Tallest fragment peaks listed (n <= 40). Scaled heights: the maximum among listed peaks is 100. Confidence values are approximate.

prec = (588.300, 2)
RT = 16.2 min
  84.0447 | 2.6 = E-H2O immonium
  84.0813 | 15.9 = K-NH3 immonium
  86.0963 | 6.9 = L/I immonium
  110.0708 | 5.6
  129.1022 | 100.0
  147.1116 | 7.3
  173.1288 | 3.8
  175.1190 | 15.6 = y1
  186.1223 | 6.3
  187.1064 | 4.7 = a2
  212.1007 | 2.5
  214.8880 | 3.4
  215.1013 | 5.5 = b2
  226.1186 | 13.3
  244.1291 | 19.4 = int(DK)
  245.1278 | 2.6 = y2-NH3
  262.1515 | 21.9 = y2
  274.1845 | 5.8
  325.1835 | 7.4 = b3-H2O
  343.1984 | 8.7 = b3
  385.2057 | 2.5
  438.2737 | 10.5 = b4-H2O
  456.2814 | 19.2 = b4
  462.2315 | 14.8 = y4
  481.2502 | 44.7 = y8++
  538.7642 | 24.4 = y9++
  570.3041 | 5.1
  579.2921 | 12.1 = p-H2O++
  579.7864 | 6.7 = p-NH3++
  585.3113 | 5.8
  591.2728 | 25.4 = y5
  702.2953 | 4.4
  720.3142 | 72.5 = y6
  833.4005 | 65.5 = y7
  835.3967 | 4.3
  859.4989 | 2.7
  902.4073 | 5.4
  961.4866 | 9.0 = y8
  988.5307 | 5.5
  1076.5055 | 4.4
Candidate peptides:
#1 VDKLEEAESR, probability 0.99
Mods: none | Elemental formula: C48H82N14O20 | Calculated mass: 1174.5830 Da | Source protein: Clathrin heavy chain (100114717, A0A7M7LK07) | Organism: Nasonia vitripennis | Order taken from the database: A7-E8

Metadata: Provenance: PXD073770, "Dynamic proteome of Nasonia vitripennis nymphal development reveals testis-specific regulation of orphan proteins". Material from Nasonia vitripennis was analysed. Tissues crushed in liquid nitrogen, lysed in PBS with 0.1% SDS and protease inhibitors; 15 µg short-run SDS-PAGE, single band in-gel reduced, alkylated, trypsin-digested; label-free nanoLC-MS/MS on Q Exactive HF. The peptides come from proteins digested with trypsin. The instrument was Q Exactive HF.